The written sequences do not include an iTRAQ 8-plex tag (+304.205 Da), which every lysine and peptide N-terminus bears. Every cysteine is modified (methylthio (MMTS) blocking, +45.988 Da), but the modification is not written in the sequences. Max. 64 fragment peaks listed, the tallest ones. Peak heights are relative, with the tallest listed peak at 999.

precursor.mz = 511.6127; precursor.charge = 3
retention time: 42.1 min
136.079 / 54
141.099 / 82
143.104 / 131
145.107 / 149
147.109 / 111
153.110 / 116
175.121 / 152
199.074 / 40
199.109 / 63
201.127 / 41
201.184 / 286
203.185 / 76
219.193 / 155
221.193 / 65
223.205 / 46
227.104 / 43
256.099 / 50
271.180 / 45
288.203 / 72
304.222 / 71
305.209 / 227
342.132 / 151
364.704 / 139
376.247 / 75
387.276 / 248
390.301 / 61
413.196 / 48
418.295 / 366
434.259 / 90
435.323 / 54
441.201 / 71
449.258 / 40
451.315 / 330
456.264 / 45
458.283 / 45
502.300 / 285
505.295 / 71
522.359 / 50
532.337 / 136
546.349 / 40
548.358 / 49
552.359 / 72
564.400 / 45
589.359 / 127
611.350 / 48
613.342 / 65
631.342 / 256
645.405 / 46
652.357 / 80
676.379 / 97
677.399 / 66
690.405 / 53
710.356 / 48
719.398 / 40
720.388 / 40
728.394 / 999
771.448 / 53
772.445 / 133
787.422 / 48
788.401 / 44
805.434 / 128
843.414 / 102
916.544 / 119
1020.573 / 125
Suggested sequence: LNGTDPEDVIR 99%
Formula: C58[13C]7H109N18[15N]O23 | Calculated monoisotopic mass: 1531.8149 Da | Mass error: +0.9 ppm | Matched intensity: 50% | Cleavages seen: 10 of 10 | Observed mass: 1531.816 Da | Order not fixed by the main ion series: none
Assignments: 728.394 -> y6, 418.295 -> b1, 502.300 -> y4, 631.342 -> y5, 387.276 -> y3, 175.121 -> y1, 342.132 -> internal DPE, 364.704 -> y6++, 532.337 -> b2, 805.434 -> b5, 589.359 -> b3, 843.414 -> y7, 288.203 -> y2, 441.201 -> internal PEDV, 613.342 -> y5-H2O, 199.109 -> internal PE-CO, 390.301 -> a1, 690.405 -> b4, 787.422 -> b5-H2O, 271.180 -> y2-NH3, 788.401 -> b5-NH3, 227.104 -> internal PE

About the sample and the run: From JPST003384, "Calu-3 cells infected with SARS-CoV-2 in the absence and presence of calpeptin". Source species: Homo sapiens. Experimental condition: strain: Calu-3; material: cells. Digestion protease: trypsin. MS used: TripleTOF 5600.